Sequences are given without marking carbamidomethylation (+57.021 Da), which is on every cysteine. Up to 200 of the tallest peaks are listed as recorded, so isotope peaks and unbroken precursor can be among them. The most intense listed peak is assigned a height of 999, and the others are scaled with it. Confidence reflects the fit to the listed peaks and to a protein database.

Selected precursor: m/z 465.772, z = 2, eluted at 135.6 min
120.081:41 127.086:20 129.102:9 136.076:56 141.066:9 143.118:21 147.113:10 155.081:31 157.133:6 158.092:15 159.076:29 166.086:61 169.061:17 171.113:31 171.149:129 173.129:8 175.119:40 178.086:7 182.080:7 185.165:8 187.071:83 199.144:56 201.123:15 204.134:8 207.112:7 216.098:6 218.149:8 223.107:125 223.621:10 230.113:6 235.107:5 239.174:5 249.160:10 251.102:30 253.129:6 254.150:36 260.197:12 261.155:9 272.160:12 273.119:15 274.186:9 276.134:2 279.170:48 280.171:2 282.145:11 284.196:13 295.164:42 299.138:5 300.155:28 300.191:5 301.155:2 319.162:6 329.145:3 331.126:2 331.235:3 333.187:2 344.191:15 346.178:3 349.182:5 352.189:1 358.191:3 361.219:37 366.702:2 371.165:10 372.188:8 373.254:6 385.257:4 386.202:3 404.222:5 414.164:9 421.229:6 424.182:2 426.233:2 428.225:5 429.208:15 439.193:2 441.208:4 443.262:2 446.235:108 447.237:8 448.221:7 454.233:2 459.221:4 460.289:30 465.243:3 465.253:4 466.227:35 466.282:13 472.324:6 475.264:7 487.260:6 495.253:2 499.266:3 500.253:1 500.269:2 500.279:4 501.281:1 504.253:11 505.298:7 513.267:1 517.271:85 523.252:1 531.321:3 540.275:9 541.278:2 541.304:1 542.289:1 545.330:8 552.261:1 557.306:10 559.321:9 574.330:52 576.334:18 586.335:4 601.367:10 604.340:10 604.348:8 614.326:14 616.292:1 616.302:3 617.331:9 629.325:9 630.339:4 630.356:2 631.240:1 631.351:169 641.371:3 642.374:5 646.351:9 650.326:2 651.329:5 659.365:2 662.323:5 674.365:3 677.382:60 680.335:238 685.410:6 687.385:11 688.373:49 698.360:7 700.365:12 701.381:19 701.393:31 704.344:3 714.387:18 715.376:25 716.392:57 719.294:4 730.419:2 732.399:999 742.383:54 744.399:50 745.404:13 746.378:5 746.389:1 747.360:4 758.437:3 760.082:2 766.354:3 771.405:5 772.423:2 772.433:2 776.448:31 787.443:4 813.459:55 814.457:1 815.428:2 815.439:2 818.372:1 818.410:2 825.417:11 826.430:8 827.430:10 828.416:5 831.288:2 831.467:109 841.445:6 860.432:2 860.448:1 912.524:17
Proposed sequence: VVTGNVSVR (0.99)
Modified residues: none; Share of listed intensity explained: 46%; Bonds covered: 8 of 8; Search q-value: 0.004
Fragment annotation:
141.066  internal TG-18
158.092  y_1-17
159.076  internal TG
171.149  a_2
173.129  internal VT-28
175.119  y_1
199.144  b_2
201.123  internal VT
273.119  internal TGN
274.186  y_2
300.191  b_3
344.191  y_3-17
358.191  y_7-17^2
361.219  y_3
366.702  y_7^2
372.188  internal VTGN
443.262  y_4-17
454.233  b_5-17
460.289  y_4
557.306  y_5-17
574.330  y_5
614.326  y_6-17
631.351  y_6
714.387  y_7-18
715.376  y_7-17
732.399  y_7
813.459  y_8-18
814.457  y_8-18 isotope
831.467  y_8

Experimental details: Taxonomy: Schaalia odontolytica. The sample: material: cell wall; medium: brain heart infusion (BHI) broth; time: 24 h growth; extract: mutanolysin-released cell wall proteins. For digestion, trypsin was used. The measurements were made on Orbitrap Fusion.